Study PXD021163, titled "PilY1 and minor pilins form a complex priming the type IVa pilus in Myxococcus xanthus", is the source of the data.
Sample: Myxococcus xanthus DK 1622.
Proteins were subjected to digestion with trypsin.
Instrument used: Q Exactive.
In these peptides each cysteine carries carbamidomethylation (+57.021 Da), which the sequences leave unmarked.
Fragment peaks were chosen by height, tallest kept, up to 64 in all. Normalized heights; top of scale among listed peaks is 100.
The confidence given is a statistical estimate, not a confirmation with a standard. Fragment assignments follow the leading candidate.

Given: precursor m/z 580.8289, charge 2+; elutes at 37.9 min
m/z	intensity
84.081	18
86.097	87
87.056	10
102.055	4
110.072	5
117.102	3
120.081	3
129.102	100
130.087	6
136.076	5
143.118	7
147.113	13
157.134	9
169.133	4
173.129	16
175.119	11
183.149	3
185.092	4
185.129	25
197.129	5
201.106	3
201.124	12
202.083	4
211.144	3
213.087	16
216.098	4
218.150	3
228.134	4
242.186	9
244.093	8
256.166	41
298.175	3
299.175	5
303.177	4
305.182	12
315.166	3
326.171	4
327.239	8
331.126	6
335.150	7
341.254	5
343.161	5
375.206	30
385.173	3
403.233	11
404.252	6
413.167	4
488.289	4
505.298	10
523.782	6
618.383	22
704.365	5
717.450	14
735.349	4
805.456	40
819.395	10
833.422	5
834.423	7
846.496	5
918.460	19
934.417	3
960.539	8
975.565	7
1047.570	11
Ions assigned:
imm. K-NH3: 84.081
imm. L/I: 86.097
imm. N: 87.056
imm. E: 102.055
y1-H2O: 129.102
y1-NH3: 130.087
y1: 147.113
a2: 173.129
b2: 201.124
y2: 218.150
y3: 305.182
b3: 315.166
int SNE: 331.126
int NEV: 343.161
y4: 404.252
y5: 505.298
y6: 618.383
y7: 717.450
y8: 846.496
y9: 960.539
y10: 1047.570
Proposed sequence: LSNEVLTVSAK
Posterior probability: 99%
Calculated mass: 1159.6449 Da
Precursor error: -1.4 ppm
Matched intensity: 50%
Bonds covered: 10 of 10
Source protein: Uncharacterized protein (MXAN_6757, Q1CXJ9)
Protein positions: 73-83
Taxon: Myxococcus xanthus
Stretches of unproven order: none